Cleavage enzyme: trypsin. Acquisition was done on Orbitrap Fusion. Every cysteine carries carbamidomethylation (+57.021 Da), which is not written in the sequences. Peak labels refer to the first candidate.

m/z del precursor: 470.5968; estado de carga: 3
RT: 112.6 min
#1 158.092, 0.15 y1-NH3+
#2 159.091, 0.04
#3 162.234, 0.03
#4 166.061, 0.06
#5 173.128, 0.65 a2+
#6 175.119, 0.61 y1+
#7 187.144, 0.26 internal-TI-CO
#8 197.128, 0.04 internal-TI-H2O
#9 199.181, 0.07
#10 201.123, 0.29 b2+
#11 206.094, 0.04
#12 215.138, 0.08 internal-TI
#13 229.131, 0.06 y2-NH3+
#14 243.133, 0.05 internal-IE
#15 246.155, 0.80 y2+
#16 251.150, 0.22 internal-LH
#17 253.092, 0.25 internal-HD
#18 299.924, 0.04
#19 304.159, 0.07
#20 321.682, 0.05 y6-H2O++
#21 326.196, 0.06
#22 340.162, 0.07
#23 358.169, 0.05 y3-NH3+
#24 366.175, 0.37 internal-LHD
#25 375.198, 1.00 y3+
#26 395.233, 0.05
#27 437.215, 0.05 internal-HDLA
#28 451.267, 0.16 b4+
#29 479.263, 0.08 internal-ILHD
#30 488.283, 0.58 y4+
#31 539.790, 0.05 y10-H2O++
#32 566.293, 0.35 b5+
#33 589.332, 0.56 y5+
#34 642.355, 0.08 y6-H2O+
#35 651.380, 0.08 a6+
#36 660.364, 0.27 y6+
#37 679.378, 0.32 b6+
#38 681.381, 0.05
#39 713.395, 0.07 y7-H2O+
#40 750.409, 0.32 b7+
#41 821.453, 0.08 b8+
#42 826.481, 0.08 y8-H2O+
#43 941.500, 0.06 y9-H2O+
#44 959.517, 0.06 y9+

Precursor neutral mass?
Take the m/z, subtract 1.00728, multiply what remains by 3, and you get 1408.769 Da.

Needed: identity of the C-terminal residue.
Residue: arginine (R).

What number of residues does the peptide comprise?
Its length is 13 residues.

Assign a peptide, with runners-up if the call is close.
SILHDLAATIEAR
Reliability: 0.99

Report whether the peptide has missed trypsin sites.
None.

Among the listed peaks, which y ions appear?
y1, y2, y3, y4, y5, y6 and y9.

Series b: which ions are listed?
b2, b4, b5, b6, b7 and b8.

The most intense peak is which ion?
The annotation at m/z 375.198 is y3+, which stands for the last 3 residues (EAR), charge 1+.